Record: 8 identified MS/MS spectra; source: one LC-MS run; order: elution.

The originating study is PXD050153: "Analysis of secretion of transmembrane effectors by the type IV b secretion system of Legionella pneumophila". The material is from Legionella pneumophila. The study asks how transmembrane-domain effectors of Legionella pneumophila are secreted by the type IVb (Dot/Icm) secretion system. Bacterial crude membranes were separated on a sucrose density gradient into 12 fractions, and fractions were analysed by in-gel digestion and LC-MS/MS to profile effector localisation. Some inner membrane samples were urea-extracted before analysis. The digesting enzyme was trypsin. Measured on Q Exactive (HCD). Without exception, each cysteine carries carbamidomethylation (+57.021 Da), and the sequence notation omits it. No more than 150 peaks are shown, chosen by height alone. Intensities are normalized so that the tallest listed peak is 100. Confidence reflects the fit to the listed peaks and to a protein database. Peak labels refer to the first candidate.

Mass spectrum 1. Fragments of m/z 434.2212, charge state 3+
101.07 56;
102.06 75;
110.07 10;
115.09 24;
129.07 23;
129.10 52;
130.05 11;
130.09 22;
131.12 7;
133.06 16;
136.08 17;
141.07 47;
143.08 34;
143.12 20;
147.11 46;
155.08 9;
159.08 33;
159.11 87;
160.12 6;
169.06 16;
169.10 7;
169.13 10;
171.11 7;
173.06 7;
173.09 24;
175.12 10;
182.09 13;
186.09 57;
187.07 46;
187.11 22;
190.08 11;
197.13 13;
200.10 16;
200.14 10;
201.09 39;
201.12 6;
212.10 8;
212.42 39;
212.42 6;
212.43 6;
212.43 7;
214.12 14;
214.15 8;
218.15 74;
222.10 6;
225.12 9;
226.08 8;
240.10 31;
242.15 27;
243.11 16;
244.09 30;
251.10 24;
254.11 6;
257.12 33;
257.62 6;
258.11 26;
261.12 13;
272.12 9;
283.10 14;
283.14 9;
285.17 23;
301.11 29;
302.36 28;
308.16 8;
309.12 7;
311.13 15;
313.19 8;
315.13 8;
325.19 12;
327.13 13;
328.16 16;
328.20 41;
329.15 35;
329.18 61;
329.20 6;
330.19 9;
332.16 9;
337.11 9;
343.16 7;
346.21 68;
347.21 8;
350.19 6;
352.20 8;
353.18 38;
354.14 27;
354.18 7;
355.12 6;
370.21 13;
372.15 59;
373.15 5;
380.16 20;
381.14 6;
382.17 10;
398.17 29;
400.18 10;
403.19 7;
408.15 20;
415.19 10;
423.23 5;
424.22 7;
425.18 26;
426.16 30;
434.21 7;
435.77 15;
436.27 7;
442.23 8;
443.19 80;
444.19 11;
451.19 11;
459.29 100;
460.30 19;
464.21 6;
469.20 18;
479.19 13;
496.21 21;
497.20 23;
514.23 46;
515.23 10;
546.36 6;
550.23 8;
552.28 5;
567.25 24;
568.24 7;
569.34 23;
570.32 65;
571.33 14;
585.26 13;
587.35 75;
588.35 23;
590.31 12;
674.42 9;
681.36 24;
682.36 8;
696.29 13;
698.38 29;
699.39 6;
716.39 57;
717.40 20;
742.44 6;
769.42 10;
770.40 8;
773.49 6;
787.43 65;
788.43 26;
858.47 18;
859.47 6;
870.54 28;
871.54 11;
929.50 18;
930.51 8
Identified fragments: 459.29 = y4, 443.19 = b5, 102.06 = imm E, 587.35 = y5, 218.15 = y2, 346.21 = y3, 570.32 = y5-NH3, 787.43 = y7, 329.18 = y3-NH3, 372.15 = b4, 186.09 = internal GQ, 716.39 = y6, 101.07 = imm Q, 129.10 = y1-H2O, 514.23 = b6, 187.07 = b2, 147.11 = y1, 328.20 = y3-H2O, 201.09 = internal AE, 329.15 = internal AEQ, 143.08 = internal AA, 159.08 = a2, 257.12 = internal GQA, 240.10 = internal EQ-H2O, 244.09 = b3, 426.16 = b5-NH3, 301.11 = internal DGQ, 698.38 = y6-H2O, 354.14 = b4-H2O, 242.15 = internal QI, 788.43 = y7 iso1, 258.11 = internal EQ, 425.18 = b5-H2O, 173.09 = internal AE-CO, 567.25 = b7-H2O, 115.09 = internal AA-CO, 497.20 = b6-NH3, 588.35 = y5 iso1, 130.09 = y1-NH3, 496.21 = b6-H2O, 717.40 = y6 iso1, 460.30 = y4 iso1, 929.50 = y9, 858.47 = y8, 200.10 = internal QA, 328.16 = internal GQAA, 169.06 = b2-H2O, 311.13 = internal AEQ-H2O, 571.33 = y5-NH3 iso1, 214.12 = internal AAA, 370.21 = internal QIQ, 585.26 = b7, 696.29 = b8-H2O, 444.19 = b5 iso1, 200.14 = y2-H2O, 769.42 = y7-H2O, 515.23 = b6 iso1, 400.18 = internal AAEQ, 415.19 = a5, 330.19 = y3-NH3 iso1, 272.12 = internal AAE, 226.08 = b3-H2O, 313.19 = internal IQA, 347.21 = y3 iso1, 214.15 = internal QI-CO, 442.23 = internal AEQI, 930.51 = y9 iso1, 770.40 = y7-NH3, 568.24 = b7-NH3, 173.06 = internal DG, 343.16 = internal AAAE, 254.11 = internal AAE-H2O, 699.39 = y6-H2O iso1, 350.19 = y6-NH3²⁺, 859.47 = y8 iso1, 329.20 = y3-H2O iso1, 355.12 = b4-NH3, 201.12 = y2-NH3, 373.15 = b4 iso1
First choice: ADGQAAAEQIQAK (secure)
Error: -0.1 ppm
Explained intensity: 68%
Observed mass: 1299.642 Da

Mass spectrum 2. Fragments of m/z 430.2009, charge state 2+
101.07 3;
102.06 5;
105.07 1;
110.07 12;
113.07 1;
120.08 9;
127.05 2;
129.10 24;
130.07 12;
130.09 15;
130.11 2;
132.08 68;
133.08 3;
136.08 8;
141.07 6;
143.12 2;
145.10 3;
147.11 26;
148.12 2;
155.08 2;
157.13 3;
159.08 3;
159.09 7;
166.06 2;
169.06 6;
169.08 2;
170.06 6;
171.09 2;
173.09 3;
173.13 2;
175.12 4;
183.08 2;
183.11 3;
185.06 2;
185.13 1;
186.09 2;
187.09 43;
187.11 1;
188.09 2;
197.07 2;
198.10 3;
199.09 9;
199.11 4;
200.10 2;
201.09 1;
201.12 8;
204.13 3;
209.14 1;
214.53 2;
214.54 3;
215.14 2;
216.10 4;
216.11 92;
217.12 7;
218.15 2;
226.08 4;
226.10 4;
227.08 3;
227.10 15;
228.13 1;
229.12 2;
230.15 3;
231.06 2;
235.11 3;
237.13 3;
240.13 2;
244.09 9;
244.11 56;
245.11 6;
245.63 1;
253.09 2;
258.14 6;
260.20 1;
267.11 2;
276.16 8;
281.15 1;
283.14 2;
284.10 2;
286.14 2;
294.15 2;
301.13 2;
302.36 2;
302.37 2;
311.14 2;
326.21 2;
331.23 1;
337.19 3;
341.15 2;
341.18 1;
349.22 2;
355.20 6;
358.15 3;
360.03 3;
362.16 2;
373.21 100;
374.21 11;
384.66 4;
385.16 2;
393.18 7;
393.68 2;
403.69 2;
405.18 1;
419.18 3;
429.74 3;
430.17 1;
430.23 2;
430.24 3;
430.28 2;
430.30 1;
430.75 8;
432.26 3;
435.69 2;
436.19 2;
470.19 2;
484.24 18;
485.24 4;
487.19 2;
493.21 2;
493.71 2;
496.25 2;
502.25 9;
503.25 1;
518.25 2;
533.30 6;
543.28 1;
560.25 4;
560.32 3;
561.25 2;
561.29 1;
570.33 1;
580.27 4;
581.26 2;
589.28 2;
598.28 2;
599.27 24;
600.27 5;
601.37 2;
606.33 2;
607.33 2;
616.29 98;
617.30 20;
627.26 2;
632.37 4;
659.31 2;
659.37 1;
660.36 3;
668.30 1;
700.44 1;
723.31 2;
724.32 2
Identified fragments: 373.21 = y3, 616.29 = y5, 216.11 = a2, 244.11 = b2, 147.11 = y1, 129.10 = y1-H2O, 599.27 = y5-NH3, 617.30 = y5 iso1, 484.24 = y4-H2O, 227.10 = internal EP, 130.09 = y1-NH3, 374.21 = y3 iso1, 502.25 = y4, 244.09 = internal NE, 276.16 = y2, 217.12 = a2 iso1, 159.09 = imm W, 393.18 = y6-NH3²⁺, 245.11 = b2 iso1, 355.20 = y3-H2O, 258.14 = y2-H2O, 600.27 = y5-NH3 iso1, 102.06 = imm E, 199.11 = internal EP-CO, 226.08 = internal NE-H2O, 485.24 = y4-H2O iso1, 216.10 = internal NE-CO, 226.10 = b2-H2O, 358.15 = b3, 598.28 = y5-H2O, 470.19 = internal NEPE, 341.15 = internal NEP, 393.68 = y6-NH3²⁺ iso1, 301.13 = internal WN, 130.11 = y1-H2O iso1, 487.19 = b4, 148.12 = y1 iso1, 503.25 = y4 iso1, 430.17 = internal WNE
First choice: GWNEPEK (secure)
Error: +0.1 ppm
Explained intensity: 60%
Observed mass: 858.387 Da

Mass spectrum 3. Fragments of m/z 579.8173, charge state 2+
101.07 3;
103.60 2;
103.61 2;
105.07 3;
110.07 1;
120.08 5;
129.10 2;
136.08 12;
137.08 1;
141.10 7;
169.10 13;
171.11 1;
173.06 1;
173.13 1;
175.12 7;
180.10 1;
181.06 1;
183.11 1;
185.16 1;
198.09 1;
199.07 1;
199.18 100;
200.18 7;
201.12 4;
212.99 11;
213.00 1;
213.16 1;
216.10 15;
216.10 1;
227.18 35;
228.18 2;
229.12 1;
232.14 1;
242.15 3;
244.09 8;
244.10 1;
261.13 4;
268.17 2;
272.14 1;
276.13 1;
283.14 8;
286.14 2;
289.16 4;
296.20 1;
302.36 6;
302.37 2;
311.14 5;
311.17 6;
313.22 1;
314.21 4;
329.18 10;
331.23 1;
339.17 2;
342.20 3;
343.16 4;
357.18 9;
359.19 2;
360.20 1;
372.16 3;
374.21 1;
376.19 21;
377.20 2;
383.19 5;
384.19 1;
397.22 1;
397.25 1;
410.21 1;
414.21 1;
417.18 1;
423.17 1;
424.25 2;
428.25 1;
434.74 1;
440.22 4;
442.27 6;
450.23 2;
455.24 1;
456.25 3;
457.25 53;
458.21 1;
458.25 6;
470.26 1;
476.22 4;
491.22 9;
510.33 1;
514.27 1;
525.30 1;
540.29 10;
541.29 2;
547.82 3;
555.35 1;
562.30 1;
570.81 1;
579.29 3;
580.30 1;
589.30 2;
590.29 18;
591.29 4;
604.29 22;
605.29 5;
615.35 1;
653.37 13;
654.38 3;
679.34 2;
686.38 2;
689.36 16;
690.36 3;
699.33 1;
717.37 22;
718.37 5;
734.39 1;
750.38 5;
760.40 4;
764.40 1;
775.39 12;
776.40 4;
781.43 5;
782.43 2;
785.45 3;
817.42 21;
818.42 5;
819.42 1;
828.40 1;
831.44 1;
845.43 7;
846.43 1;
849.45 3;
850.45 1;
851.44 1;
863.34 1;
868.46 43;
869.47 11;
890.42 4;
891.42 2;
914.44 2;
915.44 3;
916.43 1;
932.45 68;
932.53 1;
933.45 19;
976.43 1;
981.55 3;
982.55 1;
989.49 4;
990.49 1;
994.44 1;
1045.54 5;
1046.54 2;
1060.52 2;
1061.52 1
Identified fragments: 199.18 = a2, 457.25 = y4, 868.46 = y8-CH4SO, 227.18 = b2, 717.37 = y6, 604.29 = y5, 216.10 = internal SQ, 169.10 = internal PA, 653.37 = y6-CH4SO, 869.47 = y8-CH4SO iso1, 329.18 = internal LSQ, 540.29 = y5-CH4SO, 845.43 = y7, 141.10 = internal PA-CO, 175.12 = y1, 200.18 = a2 iso1, 442.27 = b4, 458.25 = y4 iso1, 311.17 = internal LSQ-H2O, 1045.54 = y9, 605.29 = y5 iso1, 718.37 = y6 iso1, 781.43 = b7-H2O, 476.22 = internal SQLM[Oxidation], 314.21 = b3, 261.13 = internal LM[Oxidation], 440.22 = y4-NH3, 201.12 = internal LS, 289.16 = y2, 101.07 = imm Q, 915.44 = y8-NH3, 242.15 = internal QL, 547.82 = parent-CH4SO²⁺, 981.55 = y9-CH4SO, 654.38 = y6-CH4SO iso1, 541.29 = y5-CH4SO iso1, 228.18 = b2 iso1, 1046.54 = y9 iso1, 424.25 = b4-H2O, 782.43 = b7-H2O iso1, 359.19 = y6²⁺, 360.20 = y3, 555.35 = b5, 828.40 = y7-NH3, 916.43 = y8-NH3 iso1, 570.81 = parent-H2O²⁺, 198.09 = internal SQ-H2O, 183.11 = internal LS-H2O, 514.27 = y9-H2O²⁺, 173.13 = internal LS-CO, 982.55 = y9-CH4SO iso1, 272.14 = y2-NH3, 296.20 = b3-H2O, 846.43 = y7 iso1
First choice: ILSQLM[Oxidation]PANR (secure)
Error: -2.3 ppm
Explained intensity: 55%
Observed mass: 1157.620 Da

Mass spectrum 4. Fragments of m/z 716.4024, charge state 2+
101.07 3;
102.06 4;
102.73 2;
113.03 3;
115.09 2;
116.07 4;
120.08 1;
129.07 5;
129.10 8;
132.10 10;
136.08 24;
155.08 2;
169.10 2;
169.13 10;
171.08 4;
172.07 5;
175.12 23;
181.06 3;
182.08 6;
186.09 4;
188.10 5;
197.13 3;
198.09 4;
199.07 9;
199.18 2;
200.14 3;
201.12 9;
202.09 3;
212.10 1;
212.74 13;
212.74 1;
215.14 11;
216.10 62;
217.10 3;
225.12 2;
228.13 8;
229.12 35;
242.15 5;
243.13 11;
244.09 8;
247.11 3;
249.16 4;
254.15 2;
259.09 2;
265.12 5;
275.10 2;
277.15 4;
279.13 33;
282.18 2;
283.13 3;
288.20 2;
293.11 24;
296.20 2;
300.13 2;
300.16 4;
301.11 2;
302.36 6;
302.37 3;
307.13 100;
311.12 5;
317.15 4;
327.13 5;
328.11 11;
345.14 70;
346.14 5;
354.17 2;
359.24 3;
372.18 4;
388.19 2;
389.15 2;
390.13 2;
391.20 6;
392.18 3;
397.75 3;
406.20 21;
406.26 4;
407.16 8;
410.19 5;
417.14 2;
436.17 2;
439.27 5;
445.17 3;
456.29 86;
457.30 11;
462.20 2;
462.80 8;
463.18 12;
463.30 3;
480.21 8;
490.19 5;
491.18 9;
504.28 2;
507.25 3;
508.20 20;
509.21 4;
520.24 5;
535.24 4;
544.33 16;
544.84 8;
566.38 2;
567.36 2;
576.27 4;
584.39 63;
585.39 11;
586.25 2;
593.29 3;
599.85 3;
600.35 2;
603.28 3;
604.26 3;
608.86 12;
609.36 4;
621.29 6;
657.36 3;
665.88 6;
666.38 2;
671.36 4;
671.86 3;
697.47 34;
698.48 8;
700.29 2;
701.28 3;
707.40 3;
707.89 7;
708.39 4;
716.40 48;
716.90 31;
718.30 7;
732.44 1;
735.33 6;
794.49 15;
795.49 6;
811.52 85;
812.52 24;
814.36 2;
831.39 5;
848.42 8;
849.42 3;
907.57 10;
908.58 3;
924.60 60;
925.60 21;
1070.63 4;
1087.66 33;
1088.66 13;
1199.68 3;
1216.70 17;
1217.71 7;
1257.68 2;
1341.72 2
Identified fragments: 456.29 = y4, 811.52 = y7, 345.14 = b3, 584.39 = y5, 216.10 = b2, 924.60 = y8, 716.40 = parent²⁺, 697.47 = y6, 1087.66 = y9, 716.90 = parent²⁺ iso1, 293.11 = internal EY, 136.08 = imm Y, 812.52 = y7 iso1, 175.12 = y1, 925.60 = y8 iso1, 406.20 = internal EYL, 508.20 = b4, 1216.70 = y10, 544.33 = y9²⁺, 794.49 = y7-NH3, 1088.66 = y9 iso1, 608.86 = y10²⁺, 457.30 = y4 iso1, 585.39 = y5 iso1, 328.11 = b3-NH3, 907.57 = y8-NH3, 491.18 = b4-NH3, 199.07 = b2-NH3, 480.21 = a4, 228.13 = internal LN, 407.16 = internal NEY, 244.09 = internal NE, 848.42 = b7, 698.48 = y6 iso1, 544.84 = y9²⁺ iso1, 462.80 = y8²⁺, 1217.71 = y10 iso1, 707.89 = parent-NH3²⁺, 718.30 = b6-NH3, 621.29 = b5, 665.88 = y11²⁺, 795.49 = y7-NH3 iso1, 391.20 = internal YLN, 735.33 = b6, 439.27 = y4-NH3, 346.14 = b3 iso1, 520.24 = internal NEYL, 490.19 = b4-H2O, 831.39 = b7-NH3, 265.12 = internal EY-CO, 188.10 = a2, 327.13 = b3-H2O, 102.06 = imm E, 1070.63 = y9-NH3, 609.36 = y10²⁺ iso1, 249.16 = internal YL-CO, 317.15 = a3, 406.26 = y7²⁺, 509.21 = b4 iso1, 198.09 = b2-H2O, 277.15 = internal YL, 708.39 = parent-NH3²⁺ iso1, 908.58 = y8-NH3 iso1, 593.29 = a5, 599.85 = y10-H2O²⁺, 604.26 = b5-NH3, 1199.68 = y10-NH3, 707.40 = parent-H2O²⁺, 603.28 = b5-H2O, 359.24 = y3, 397.75 = y7-NH3²⁺, 849.42 = b7 iso1, 463.30 = y8²⁺ iso1, 217.10 = b2 iso1, 200.14 = internal LN-CO, 657.36 = y11-NH3²⁺, 666.38 = y11²⁺ iso1, 288.20 = y2, 169.10 = internal PA, 600.35 = y10-H2O²⁺ iso1, 388.19 = internal EYL-H2O, 282.18 = internal PAI, 389.15 = internal NEY-H2O, 567.36 = y5-NH3, 504.28 = internal YLNI, 275.10 = internal EY-H2O, 1257.68 = b11
First choice: TNEYLNIKPAIR (secure)
Error: +1.5 ppm
Explained intensity: 73%
Observed mass: 1430.790 Da

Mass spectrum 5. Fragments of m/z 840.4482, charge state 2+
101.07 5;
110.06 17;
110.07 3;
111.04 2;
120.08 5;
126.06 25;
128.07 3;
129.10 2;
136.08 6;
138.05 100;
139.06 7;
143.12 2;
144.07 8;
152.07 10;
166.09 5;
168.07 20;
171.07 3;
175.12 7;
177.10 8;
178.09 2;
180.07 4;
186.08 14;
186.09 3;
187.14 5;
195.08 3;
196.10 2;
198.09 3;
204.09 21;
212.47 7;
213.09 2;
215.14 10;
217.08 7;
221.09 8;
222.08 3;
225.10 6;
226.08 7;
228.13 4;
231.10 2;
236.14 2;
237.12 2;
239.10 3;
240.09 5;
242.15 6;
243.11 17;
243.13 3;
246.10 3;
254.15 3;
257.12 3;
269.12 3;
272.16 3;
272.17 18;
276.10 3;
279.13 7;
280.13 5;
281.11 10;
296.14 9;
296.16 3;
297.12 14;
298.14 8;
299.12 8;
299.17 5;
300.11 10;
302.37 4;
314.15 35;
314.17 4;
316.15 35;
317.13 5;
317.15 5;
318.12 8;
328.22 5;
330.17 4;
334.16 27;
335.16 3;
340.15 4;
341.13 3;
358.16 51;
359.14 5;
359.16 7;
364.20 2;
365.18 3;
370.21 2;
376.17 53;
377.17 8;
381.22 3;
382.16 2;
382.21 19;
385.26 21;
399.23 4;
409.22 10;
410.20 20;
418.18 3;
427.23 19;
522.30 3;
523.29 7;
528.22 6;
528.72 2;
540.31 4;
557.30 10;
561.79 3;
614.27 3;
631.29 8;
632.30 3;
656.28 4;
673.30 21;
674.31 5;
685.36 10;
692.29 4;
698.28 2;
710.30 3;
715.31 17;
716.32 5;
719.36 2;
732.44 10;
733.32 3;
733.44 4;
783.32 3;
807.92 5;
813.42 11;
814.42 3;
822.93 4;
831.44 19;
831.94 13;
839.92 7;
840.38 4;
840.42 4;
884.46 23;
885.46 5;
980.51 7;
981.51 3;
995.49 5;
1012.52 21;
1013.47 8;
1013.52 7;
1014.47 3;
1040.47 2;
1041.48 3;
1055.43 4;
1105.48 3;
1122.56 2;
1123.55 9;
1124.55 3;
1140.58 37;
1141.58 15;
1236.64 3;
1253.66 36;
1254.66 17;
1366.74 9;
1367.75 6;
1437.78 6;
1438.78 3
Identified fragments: 1140.58 = y10, 1253.66 = y11, 314.15 = b3, 884.46 = y8, 1012.52 = y9, 385.26 = y3, 410.20 = b4-NH3, 427.23 = b4, 831.44 = parent-H2O²⁺, 272.17 = y2, 243.11 = b2, 1254.66 = y11 iso1, 1141.58 = y10 iso1, 297.12 = b3-NH3, 831.94 = parent-H2O²⁺ iso1, 813.42 = y7, 557.30 = y5, 409.22 = b4-H2O, 685.36 = y6, 1123.55 = y10-NH3, 1366.74 = y12, 296.14 = b3-H2O, 523.29 = b5-NH3, 226.08 = b2-NH3, 175.12 = y1, 1013.52 = y9 iso1, 225.10 = b2-H2O, 1367.75 = y12 iso1, 1437.78 = y13, 299.17 = internal NAI, 885.46 = y8 iso1, 995.49 = y9-NH3, 101.07 = a1, 540.31 = b5, 399.23 = a4, 1124.55 = y10-NH3 iso1, 1438.78 = y13 iso1, 522.30 = b5-H2O, 561.79 = y10-H2O²⁺, 1236.64 = y11-NH3, 814.42 = y7 iso1, 370.21 = internal IQQ, 1122.56 = y10-H2O
First choice: QNAIIQQAQQGDLPR (secure)
Error: +4.0 ppm
Explained intensity: 37%
Observed mass: 1678.882 Da

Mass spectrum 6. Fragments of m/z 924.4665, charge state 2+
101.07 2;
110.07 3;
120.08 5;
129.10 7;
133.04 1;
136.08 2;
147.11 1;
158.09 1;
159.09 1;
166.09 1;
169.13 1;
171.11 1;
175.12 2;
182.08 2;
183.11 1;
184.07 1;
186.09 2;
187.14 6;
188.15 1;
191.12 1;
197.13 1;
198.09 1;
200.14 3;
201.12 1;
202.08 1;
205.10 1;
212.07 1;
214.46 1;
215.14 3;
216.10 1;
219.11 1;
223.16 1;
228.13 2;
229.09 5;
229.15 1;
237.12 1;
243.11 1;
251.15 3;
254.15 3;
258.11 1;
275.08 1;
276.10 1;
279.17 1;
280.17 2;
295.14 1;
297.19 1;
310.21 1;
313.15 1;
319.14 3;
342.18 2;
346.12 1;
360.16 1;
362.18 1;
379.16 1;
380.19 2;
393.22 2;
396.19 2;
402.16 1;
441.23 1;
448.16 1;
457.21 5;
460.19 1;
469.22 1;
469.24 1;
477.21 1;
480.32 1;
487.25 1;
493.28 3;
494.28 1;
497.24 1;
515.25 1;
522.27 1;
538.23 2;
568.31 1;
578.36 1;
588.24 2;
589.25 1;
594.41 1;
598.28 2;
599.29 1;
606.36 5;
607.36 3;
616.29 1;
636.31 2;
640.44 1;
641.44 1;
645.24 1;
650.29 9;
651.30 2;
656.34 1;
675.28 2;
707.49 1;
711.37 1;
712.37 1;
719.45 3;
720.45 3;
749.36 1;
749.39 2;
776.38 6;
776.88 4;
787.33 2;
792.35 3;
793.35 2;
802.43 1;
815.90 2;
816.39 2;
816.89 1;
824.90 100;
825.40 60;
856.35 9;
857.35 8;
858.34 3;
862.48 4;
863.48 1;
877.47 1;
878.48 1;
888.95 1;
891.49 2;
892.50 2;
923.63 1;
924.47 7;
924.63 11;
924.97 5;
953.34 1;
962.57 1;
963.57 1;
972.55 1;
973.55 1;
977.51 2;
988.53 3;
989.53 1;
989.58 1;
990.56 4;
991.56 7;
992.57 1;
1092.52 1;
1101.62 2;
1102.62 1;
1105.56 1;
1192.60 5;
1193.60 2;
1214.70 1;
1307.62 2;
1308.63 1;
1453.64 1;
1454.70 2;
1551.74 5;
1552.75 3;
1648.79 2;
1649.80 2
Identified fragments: 824.90 = y14²⁺, 825.40 = y14²⁺ iso1, 924.47 = parent²⁺, 776.38 = y13²⁺, 1551.74 = y13, 924.97 = parent²⁺ iso1, 1192.60 = y10, 457.21 = internal PPFD, 120.08 = imm F, 862.48 = y7, 776.88 = y13²⁺ iso1, 1552.75 = y13 iso1, 200.14 = b2, 1307.62 = y11, 749.39 = y6, 1648.79 = y14, 228.13 = internal IN, 636.31 = y5, 175.12 = y1, 815.90 = y14-H2O²⁺, 280.17 = b3-NH3, 977.51 = y8, 101.07 = imm Q, 1193.60 = y10 iso1, 816.39 = y14-H2O²⁺ iso1, 393.22 = y3, 1649.80 = y14 iso1, 1454.70 = y12, 1105.56 = y9, 158.09 = y1-NH3, 219.11 = internal FA, 216.10 = internal SQ, 191.12 = internal FA-CO, 816.89 = y14-H2O²⁺ iso2, 656.34 = b6, 863.48 = y7 iso1, 888.95 = y15²⁺, 360.16 = internal PFD, 183.11 = b2-NH3, 198.09 = internal SQ-H2O, 1308.63 = y11 iso1, 297.19 = b3, 522.27 = y4
First choice: AKPPFDSQDIINEFAR (secure)
Error: -1.6 ppm
Explained intensity: 56%
Observed mass: 1846.918 Da

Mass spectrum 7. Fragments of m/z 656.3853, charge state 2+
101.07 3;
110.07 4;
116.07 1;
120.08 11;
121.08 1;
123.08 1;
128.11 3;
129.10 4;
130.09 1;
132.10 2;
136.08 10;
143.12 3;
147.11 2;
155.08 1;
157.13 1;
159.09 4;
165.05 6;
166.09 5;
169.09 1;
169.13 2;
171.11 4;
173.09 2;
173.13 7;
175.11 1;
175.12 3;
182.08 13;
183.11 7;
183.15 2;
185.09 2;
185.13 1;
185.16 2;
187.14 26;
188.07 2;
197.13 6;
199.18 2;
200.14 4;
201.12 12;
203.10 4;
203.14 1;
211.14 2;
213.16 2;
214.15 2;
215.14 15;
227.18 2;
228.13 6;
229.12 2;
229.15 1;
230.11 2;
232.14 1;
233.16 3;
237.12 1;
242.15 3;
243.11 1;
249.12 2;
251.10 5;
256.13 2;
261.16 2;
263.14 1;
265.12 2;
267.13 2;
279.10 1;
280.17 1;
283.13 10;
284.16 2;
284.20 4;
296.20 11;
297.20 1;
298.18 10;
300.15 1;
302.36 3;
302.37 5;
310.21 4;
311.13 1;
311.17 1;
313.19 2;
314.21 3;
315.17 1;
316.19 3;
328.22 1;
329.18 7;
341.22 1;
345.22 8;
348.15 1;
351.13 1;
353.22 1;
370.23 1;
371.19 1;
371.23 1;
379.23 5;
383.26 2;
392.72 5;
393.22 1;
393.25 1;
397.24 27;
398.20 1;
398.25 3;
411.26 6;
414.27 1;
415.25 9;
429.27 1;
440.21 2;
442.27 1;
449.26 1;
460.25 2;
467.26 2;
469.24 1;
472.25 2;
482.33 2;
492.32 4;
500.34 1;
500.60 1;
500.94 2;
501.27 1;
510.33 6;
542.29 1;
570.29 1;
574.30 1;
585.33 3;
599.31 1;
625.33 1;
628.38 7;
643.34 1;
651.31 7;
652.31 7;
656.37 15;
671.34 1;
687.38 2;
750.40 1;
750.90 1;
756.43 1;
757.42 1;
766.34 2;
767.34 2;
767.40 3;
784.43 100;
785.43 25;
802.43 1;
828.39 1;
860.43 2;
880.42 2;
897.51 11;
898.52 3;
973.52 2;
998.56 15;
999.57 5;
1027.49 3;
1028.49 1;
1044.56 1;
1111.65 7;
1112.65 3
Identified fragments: 784.43 = y7, 397.24 = b4-H2O, 187.14 = internal TL-CO, 785.43 = y7 iso1, 998.56 = y9, 215.14 = internal TL, 201.12 = b2, 296.20 = b3-H2O, 897.51 = y8, 298.18 = internal TLT-H2O, 415.25 = b4, 345.22 = y3, 173.13 = a2, 183.11 = b2-H2O, 1111.65 = y10, 228.13 = internal LN, 197.13 = internal TL-H2O, 510.33 = b5-H2O, 392.72 = y7²⁺, 999.57 = y9 iso1, 171.11 = internal IG, 200.14 = internal LN-CO, 310.21 = internal LTI-H2O, 175.12 = y1, 143.12 = internal IG-CO, 898.52 = y8 iso1, 316.19 = internal TLT, 767.40 = y7-NH3, 314.21 = b3, 398.25 = b4-H2O iso1, 1112.65 = y10 iso1, 183.15 = internal IP-CO, 211.14 = internal IP, 440.21 = internal PLND, 460.25 = y4, 687.38 = y6, 229.12 = internal DI, 449.26 = y8²⁺, 393.22 = y7²⁺ iso1, 574.30 = y5, 429.27 = internal TLTI, 232.14 = y2, 297.20 = b3-H2O iso1, 328.22 = internal LTI
First choice: VTLTIPLNDIGR (secure)
Error: +0.2 ppm
Explained intensity: 58%
Observed mass: 1310.756 Da

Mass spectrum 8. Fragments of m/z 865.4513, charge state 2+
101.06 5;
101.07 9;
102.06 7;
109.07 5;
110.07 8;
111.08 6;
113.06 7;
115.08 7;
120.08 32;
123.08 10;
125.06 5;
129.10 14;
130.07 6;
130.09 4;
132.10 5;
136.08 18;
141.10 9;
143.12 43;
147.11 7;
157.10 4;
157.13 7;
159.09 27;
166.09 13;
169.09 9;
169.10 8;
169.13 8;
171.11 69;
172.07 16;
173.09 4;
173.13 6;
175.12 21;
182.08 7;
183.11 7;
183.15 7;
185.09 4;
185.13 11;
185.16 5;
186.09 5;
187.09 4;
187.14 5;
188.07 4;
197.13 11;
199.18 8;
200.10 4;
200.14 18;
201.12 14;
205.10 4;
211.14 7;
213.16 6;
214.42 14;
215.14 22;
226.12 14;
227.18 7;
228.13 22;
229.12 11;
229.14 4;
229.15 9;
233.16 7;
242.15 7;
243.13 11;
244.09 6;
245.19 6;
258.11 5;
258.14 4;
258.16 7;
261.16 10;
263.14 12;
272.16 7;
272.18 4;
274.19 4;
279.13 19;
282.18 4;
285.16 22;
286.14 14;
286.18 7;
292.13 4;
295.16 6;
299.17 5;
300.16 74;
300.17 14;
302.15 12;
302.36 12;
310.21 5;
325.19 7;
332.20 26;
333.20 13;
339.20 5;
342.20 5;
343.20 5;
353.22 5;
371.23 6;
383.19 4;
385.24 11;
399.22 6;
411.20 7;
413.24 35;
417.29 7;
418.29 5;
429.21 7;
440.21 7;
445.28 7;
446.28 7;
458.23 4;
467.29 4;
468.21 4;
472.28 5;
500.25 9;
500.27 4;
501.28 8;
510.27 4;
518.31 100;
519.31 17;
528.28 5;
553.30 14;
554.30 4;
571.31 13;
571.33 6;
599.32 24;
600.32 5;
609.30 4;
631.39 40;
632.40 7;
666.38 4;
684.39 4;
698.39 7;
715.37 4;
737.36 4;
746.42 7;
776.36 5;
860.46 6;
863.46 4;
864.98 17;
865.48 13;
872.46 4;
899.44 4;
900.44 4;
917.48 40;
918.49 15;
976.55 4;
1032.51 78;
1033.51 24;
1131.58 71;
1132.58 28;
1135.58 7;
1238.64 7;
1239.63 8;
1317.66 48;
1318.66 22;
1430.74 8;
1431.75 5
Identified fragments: 518.31 = y4, 1032.51 = y9, 300.16 = b3, 1131.58 = y10, 171.11 = b2, 1317.66 = y11, 143.12 = a2, 917.48 = y8, 631.39 = y5, 413.24 = b4, 120.08 = imm F, 1132.58 = y10 iso1, 159.09 = imm W, 599.32 = b5, 1033.51 = y9 iso1, 1318.66 = y11 iso1, 215.14 = internal EL-CO, 175.12 = y1, 519.31 = y4 iso1, 172.07 = internal GN, 918.49 = y8 iso1, 201.12 = internal VE-CO, 300.17 = internal LW, 243.13 = internal EL, 385.24 = a4, 229.12 = internal VE, 501.28 = y4-NH3, 1430.74 = y12, 272.16 = a3, 429.21 = internal ELW, 211.14 = internal IP, 411.20 = internal ELW-H2O, 698.39 = b6, 102.06 = imm E, 440.21 = internal NDIP, 183.15 = internal IP-CO, 746.42 = y6, 632.40 = y5 iso1, 571.33 = a5, 860.46 = y7, 1431.75 = y12 iso1, 600.32 = b5 iso1, 342.20 = internal VEL, 528.28 = internal VELW, 274.19 = y2, 272.18 = internal LW-CO
First choice: AVELWVDGNDIPFVR (secure)
Error: +2.6 ppm
Explained intensity: 56%
Observed mass: 1728.888 Da